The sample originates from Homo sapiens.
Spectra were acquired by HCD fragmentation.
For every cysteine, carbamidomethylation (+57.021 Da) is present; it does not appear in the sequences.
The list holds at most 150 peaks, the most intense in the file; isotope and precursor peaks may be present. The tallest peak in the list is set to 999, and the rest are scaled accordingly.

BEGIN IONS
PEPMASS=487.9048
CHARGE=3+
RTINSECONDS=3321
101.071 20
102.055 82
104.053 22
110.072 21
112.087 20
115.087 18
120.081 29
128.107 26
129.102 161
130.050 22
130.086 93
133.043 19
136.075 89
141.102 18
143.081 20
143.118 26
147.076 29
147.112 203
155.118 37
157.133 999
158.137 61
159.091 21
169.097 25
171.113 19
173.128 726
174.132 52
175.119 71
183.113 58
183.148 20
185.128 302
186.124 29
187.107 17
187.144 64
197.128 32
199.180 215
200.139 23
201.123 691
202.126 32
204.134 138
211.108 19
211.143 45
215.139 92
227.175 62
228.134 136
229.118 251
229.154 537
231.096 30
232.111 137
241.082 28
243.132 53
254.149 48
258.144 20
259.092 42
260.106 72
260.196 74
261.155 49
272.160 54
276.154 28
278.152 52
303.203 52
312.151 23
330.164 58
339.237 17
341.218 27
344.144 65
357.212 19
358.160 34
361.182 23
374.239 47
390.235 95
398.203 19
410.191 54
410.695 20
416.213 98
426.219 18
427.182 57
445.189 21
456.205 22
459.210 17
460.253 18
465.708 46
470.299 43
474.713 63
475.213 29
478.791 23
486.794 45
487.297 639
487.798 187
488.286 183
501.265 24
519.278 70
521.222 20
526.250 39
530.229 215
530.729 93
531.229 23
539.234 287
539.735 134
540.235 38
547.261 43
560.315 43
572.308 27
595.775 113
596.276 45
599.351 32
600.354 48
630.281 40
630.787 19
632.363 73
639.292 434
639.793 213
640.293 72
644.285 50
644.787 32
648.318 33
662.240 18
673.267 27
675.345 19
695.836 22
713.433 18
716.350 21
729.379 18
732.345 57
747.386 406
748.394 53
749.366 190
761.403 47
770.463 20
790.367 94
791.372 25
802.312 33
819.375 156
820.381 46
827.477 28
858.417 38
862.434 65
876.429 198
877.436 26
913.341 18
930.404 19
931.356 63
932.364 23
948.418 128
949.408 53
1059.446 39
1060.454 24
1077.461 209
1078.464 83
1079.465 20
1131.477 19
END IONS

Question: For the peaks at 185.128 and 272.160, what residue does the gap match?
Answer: Gap of 87.032 observed, consistent with residue mass 87.032 for serine (S).

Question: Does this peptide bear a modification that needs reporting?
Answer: Modifications to report: none.

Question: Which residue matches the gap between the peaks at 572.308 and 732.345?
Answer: With a residue mass of 160.031, cysteine (C) with carbamidomethylation matches the gap of 160.037.

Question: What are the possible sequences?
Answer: ALSIEESCRPGDK
Match confidence: firm

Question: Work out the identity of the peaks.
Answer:
m/z 157.13: a(2)
m/z 639.29: y(11)^2
m/z 185.13: b(2)
m/z 539.23: y(9)^2
m/z 530.23: y(9)-H2O^2
m/z 639.79: y(11)^2 isotope
m/z 1077.46: y(9)
m/z 147.11: y(1)
m/z 129.10: y(1)-H2O
m/z 819.38: y(7)
m/z 539.74: y(9)^2 isotope
m/z 948.42: y(8)
m/z 595.78: y(10)^2
m/z 416.21: y(4)
m/z 130.09: y(1)-NH3
m/z 530.73: y(9)-H2O^2 isotope
m/z 1078.46: y(9) isotope
m/z 102.06: imm E
m/z 640.29: y(11)^2 2nd isotope
m/z 474.71: y(8)^2
m/z 158.14: a(2) isotope
m/z 330.16: internal SIE
m/z 732.35: y(6)
m/z 410.19: y(7)^2
m/z 272.16: b(3)
m/z 254.15: b(3)-H2O
m/z 820.38: y(7) isotope
m/z 465.71: y(8)-H2O^2
m/z 596.28: y(10)^2 isotope
m/z 630.28: y(11)-H2O^2
m/z 1059.45: y(9)-H2O
m/z 540.24: y(9)^2 2nd isotope
m/z 358.16: y(6)-NH3^2
m/z 475.21: y(8)^2 isotope
m/z 572.31: y(5)
m/z 1060.45: y(9)-H2O isotope
m/z 531.23: y(9)-H2O^2 2nd isotope
m/z 695.84: y(12)^2
m/z 1079.47: y(9) 2nd isotope
m/z 410.70: y(7)^2 isotope
m/z 112.09: imm R-NH3
m/z 398.20: y(4)-H2O
m/z 630.79: y(11)-H2O^2 isotope
m/z 930.40: y(8)-H2O
m/z 133.04: imm C(cam)
m/z 459.21: internal SIEE

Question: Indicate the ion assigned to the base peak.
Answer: The signal at m/z 157.133 corresponds to a(2), namely the first 2 residues (AL), charge 1+, minus CO.

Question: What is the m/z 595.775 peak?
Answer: The peak at m/z 595.775 belongs to y(10)^2, i.e. the last 10 residues (IEESCRPGDK), charge 2+.

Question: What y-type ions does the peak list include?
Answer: y1, y4, y5, y6, y7, y8, y9, y10, y11 and y12.

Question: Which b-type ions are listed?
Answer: b2 and b3.